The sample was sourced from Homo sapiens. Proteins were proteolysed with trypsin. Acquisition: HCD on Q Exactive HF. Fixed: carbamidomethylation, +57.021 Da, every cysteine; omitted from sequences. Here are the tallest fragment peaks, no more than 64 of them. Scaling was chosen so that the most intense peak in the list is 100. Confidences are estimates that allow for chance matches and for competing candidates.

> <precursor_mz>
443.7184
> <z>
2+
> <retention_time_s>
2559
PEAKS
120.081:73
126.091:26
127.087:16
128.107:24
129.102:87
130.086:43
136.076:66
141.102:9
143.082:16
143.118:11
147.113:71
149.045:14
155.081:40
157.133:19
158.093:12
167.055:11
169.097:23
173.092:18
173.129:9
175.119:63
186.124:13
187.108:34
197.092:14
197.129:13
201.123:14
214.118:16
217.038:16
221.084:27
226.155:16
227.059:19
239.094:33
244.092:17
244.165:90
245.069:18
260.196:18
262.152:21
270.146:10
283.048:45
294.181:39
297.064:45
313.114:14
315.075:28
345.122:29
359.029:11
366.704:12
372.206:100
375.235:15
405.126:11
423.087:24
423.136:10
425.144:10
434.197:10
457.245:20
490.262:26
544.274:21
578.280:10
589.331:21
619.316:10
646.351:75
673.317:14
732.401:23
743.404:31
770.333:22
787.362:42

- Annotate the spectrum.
  immonium F (120.081), y1-H2O (129.102), y1-NH3 (130.086), immonium Y (136.076), y1 (147.113), a2 (186.124), b2-NH3 (197.092), b2 (214.118), y2 (294.181), y3 (457.245), y4 (544.274), y5 (673.317), y6-NH3 (770.333), y6 (787.362)

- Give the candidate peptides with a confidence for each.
  VNESYFK - 99%

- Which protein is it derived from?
  tRNA (guanosine(18)-2'-O)-methyltransferase TARBP1 (TARBP1, Q13395), residues 581 to 587.

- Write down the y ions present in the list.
  y1, y2, y3, y4, y5 and y6.

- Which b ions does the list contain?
  b2.

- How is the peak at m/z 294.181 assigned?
  That peak, m/z 294.181, is y2: the last 2 residues (FK), charge 1+.